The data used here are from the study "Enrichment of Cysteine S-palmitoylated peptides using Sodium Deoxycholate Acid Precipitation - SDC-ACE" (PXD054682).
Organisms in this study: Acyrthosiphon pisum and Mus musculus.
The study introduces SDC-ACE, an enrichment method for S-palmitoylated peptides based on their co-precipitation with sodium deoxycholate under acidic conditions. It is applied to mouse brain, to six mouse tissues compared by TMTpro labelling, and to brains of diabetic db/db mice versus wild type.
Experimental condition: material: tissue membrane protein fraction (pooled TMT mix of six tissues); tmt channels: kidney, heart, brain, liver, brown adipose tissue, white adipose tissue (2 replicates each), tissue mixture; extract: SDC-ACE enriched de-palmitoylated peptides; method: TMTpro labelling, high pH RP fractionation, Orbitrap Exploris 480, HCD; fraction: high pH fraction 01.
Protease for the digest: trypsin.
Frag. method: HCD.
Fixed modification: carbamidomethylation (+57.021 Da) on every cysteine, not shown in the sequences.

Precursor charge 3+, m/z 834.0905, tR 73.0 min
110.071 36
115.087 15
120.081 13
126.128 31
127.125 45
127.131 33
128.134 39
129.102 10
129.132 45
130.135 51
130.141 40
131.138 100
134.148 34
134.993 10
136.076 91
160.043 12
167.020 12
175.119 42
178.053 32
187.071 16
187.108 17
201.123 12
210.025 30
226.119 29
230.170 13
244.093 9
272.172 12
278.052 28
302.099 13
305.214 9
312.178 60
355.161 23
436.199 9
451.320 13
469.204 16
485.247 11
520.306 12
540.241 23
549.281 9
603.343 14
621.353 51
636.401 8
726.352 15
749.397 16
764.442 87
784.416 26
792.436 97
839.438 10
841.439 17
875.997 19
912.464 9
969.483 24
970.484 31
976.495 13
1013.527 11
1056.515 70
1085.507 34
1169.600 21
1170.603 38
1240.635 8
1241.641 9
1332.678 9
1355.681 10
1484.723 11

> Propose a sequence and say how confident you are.
SGRPSPPIPQENAISGYSLLTCR
Posterior probability: 0.99

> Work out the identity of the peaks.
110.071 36 unassigned
115.087 15 unassigned
120.081 13 unassigned
126.128 31 unassigned
127.125 45 unassigned
127.131 33 unassigned
128.134 39 unassigned
129.102 10 unassigned
129.132 45 unassigned
130.135 51 unassigned
130.141 40 unassigned
131.138 100 unassigned
134.148 34 unassigned
134.993 10 unassigned
136.076 91 imm. Y
160.043 12 unassigned
167.020 12 unassigned
175.119 42 y1
178.053 32 unassigned
187.071 16 unassigned
187.108 17 unassigned
201.123 12 unassigned
210.025 30 unassigned
226.119 29 unassigned
230.170 13 unassigned
244.093 9 unassigned
272.172 12 unassigned
278.052 28 unassigned
302.099 13 unassigned
305.214 9 unassigned
312.178 60 unassigned
355.161 23 int. PQE
436.199 9 y3
451.320 13 unassigned
469.204 16 int. PQEN
485.247 11 b5
520.306 12 unassigned
540.241 23 int. PQENA
549.281 9 y4
603.343 14 unassigned
621.353 51 unassigned
636.401 8 unassigned
726.352 15 unassigned
749.397 16 y6
764.442 87 a8
784.416 26 unassigned
792.436 97 b8
839.438 10 unassigned
841.439 17 unassigned
875.997 19 unassigned
912.464 9 y7
969.483 24 y8
970.484 31 unassigned
976.495 13 b19^2
1013.527 11 unassigned
1056.515 70 y9
1085.507 34 unassigned
1169.600 21 y10
1170.603 38 unassigned
1240.635 8 y11
1241.641 9 y11+i
1332.678 9 unassigned
1355.681 10 unassigned
1484.723 11 unassigned

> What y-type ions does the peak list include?
y1, y3, y4, y6, y7, y8, y9, y10 and y11.

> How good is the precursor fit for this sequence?
Theoretical m/z = 834.0919, thus error = -1.7 ppm.